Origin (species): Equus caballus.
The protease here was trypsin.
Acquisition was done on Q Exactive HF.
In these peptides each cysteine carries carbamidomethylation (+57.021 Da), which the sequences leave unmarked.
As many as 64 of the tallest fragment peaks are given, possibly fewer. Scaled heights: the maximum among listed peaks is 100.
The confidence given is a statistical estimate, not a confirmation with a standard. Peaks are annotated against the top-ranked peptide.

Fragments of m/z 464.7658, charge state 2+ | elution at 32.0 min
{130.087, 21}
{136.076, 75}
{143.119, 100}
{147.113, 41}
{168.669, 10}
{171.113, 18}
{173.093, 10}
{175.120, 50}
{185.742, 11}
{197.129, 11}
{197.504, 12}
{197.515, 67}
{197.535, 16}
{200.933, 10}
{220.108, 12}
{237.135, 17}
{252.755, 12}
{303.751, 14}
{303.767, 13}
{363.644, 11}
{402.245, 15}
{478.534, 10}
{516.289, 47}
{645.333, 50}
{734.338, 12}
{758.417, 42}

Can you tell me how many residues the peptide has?
Residues: 8.

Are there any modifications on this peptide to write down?
No.

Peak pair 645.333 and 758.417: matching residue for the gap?
The observed gap, 113.084, agrees with the residue mass of leucine or isoleucine (L/I), 113.084.

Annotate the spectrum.
175.120: y_1, 402.245: y_3, 645.333: y_5, 758.417: y_6, 171.113: b_2, 143.119: a_2

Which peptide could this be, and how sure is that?
AVLQDINR
Conf.: 95%